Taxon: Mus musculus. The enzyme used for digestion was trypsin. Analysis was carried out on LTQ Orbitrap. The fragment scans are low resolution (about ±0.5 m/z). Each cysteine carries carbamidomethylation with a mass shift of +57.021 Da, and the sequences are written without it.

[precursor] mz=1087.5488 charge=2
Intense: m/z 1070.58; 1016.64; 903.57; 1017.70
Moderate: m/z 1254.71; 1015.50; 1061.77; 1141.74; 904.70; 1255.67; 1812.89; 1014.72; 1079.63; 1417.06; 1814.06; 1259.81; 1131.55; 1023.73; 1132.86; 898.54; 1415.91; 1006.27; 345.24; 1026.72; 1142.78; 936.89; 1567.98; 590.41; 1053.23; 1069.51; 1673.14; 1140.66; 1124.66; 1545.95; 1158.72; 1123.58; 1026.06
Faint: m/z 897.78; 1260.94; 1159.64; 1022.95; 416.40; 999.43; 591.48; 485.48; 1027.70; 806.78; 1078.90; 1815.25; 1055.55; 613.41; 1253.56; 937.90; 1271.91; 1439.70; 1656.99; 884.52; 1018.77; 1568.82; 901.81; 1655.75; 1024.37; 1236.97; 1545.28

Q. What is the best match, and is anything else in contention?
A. QSSAKQEGVKDLPSESSAPTK
Confidence: 99%

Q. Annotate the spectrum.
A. 345.24: y3; 416.40: y4; 590.41: y6; 903.57: y9; 1016.64: y10; 1131.55: y11; 1259.81: y12; 1415.91: y14; 1673.14: y16; 936.89: y18^2; 1023.73: y20^2; 1158.72: b11; 1271.91: b12; 613.41: b6-NH3; 898.54: b9-NH3; 1026.72: b10-NH3; 1140.66: b11-H2O; 1141.74: b11-NH3; 1254.71: b12-NH3; 1567.98: b15-NH3; 1812.89: b18-NH3; 1014.72: b20^2 or y20-H2O^2; 904.70: y9+i; 1017.70: y10+i; 1027.70: b10-NH3+i; 1142.78: b11-NH3+i; 1159.64: b11+i; 1255.67: b12-NH3+i; 1260.94: y12+i; 1568.82: b15-NH3+i; 1814.06: b18-NH3+i

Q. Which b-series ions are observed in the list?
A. b11 and b12.

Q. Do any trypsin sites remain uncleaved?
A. Total missed: 2 (after K5 and K10).

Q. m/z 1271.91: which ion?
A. The signal at m/z 1271.91 corresponds to b12, namely the first 12 residues (QSSAKQEGVKDL), charge 1+.

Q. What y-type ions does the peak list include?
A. y3, y4, y6, y9, y10, y11, y12, y14, y16, y18 and y20.